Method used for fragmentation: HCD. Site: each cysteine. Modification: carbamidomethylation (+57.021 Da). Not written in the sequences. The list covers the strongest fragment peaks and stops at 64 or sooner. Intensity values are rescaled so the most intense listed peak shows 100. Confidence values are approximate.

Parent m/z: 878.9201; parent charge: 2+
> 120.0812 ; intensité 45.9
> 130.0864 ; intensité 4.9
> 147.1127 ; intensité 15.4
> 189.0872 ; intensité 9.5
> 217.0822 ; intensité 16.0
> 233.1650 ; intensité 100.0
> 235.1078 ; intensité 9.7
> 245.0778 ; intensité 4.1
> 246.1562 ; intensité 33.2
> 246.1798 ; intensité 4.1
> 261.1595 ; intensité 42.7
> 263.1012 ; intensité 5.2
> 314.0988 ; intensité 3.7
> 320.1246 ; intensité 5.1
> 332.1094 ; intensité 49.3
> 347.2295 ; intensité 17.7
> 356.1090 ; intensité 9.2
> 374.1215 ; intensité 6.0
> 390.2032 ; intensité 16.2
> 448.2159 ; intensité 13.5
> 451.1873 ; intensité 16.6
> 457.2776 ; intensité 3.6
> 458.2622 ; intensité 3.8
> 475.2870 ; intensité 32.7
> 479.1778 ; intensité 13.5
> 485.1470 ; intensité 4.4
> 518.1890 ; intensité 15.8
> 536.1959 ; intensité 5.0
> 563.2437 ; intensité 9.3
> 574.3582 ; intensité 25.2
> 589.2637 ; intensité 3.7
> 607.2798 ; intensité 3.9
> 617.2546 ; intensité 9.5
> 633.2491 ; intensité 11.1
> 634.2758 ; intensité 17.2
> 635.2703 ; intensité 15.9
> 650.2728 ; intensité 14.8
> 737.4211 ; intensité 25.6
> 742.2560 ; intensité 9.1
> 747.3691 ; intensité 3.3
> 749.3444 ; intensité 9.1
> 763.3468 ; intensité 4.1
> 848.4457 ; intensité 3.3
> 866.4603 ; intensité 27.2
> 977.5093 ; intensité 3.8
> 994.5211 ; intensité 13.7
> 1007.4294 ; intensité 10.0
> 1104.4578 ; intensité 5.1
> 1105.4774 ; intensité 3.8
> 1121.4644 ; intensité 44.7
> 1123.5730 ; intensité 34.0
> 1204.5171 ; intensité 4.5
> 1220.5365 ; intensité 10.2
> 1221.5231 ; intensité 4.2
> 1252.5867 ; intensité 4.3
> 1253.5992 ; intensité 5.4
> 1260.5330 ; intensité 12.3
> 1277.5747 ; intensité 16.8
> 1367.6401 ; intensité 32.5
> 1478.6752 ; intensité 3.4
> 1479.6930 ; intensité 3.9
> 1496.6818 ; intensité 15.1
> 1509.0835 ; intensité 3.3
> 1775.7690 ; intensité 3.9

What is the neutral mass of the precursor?
1755.826 Da, from (m/z − 1.00728) × 2.

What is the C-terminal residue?
Lysine [K].

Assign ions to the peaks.
147.11 (y1); 246.18 (y2); 347.23 (y3); 475.29 (y4); 574.36 (y5); 737.42 (y6); 866.46 (y7); 994.52 (y8); 1123.57 (y9); 1252.59 (y10); 1367.64 (y11); 1496.68 (y12); 261.16 (b2); 390.20 (b3); 634.28 (b5); 130.09 (y1-NH3); 457.28 (y4-H2O); 458.26 (y4-NH3); 848.45 (y7-H2O); 977.51 (y8-NH3); 1478.68 (y12-H2O); 617.25 (b5-NH3); 233.17 (a2); 217.08 (internal EN(+0.98)-CO); 245.08 (internal EN(+0.98)); 356.11 (internal EN(+0.98)E-H2O); 374.12 (internal EN(+0.98)E); 120.08 (imm(F)); 1253.60 (y10 13C)

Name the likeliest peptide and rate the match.
FIEN(+0.98)EEQEYVQTVK
How sure: near certain

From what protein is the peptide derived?
Annexin A1 (ANXA1, P04083), residues 13 to 26.